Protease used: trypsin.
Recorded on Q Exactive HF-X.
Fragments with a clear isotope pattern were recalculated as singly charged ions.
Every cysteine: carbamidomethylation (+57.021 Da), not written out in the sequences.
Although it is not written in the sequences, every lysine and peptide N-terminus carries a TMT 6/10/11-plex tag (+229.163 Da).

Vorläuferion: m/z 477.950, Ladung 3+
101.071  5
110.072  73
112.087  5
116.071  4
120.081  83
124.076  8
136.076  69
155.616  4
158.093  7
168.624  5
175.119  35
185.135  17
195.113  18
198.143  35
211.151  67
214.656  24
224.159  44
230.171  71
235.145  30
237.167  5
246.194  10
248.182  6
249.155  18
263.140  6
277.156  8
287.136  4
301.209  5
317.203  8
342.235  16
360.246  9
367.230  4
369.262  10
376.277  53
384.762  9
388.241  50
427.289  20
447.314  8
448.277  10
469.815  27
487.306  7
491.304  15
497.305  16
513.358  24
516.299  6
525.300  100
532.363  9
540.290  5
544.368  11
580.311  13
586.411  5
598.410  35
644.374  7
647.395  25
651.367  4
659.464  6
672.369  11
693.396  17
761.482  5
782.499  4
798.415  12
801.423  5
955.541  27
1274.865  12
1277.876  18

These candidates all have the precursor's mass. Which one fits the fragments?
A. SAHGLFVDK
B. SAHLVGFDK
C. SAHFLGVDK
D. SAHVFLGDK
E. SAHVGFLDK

C, namely SAHFLGVDK.

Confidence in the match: 99%
Peaks accounted for:
376.277  y1
491.304  y2
647.395  y4
317.203  b1
388.241  b2
525.300  b3
672.369  b4
360.246  a2
497.305  a3
644.374  a4
110.072  imm. H
120.081  imm. F
230.171  intact tag